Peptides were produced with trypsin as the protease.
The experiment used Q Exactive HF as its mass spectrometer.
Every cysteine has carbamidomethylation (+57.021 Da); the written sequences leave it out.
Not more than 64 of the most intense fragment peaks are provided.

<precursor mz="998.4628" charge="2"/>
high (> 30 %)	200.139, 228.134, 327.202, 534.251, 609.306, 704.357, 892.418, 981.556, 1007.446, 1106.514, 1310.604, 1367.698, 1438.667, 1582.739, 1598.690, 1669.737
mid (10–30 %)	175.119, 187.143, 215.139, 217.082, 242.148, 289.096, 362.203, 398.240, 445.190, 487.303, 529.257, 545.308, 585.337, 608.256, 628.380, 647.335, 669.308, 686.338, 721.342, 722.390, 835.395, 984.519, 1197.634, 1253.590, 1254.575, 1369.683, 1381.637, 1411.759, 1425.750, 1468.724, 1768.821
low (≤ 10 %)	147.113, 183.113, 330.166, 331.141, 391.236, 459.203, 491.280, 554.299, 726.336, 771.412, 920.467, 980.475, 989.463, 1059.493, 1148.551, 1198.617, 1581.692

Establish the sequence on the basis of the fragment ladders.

The neutral mass is 1994.911 Da for the 2+ precursor at m/z 998.4628.

Here is the y series, read from the C-terminus and starting from water plus a proton (19.018):
y1 147.113: +128.095 = K
y3 362.203: +215.090 = possibly N + T, or Q + S (order not shown)
y5 534.251: +172.048 = possibly D + G (order not shown)
y6 647.335: +113.084 = L/I
y7 704.357: +57.022 = G
y8 835.395: +131.038 = M
y9 892.418: +57.023 = G
y10 1007.446: +115.028 = D
y11 1106.514: +99.068 = V
y12 1253.590: +147.076 = F
y13 1310.604: +57.014 = G
y14 1381.637: +71.033 = A
y15 1438.667: +57.030 = G
y16 1598.690: +160.023 = C(+57.02)
y17 1669.737: +71.047 = A
How far from the last y ion to MH+? 326.18 = a gap (residues unknown)

b series, reading in from the N-terminus, initial value a proton (1.007):
b2 228.134: +227.127 = possibly A + R, or L/I + N, or Q + V (order not shown)
b3 327.202: +99.068 = V
b4 398.240: +71.038 = A

Together the steps give [227.127 Da]VACGAGFVDGMGL[172.048 Da][215.090 Da]K, with each open stretch written as its mass. I and L are not distinguished.

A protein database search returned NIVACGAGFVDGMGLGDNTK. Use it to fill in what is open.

NI weighs 227.127, for the gap of 227.127.
GD weighs 172.048, for the gap of 172.048.
NT weighs 215.091, for the gap of 215.090.
Its calculated mass is 1994.919 Da, and the precursor gives 1994.911.

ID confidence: almost certain
Explained peaks:
147.113: y1
200.139: a2
228.134: b2
289.096: int(ACG)
327.202: b3
331.141: int(VAC)
362.203: y3
398.240: b4
534.251: y5
647.335: y6
669.308: b7-NH3
704.357: y7
835.395: y8
892.418: y9
989.463: precursor-H2O++
1007.446: y10
1106.514: y11
1253.590: y12
1310.604: y13
1381.637: y14
1438.667: y15
1598.690: y16
1669.737: y17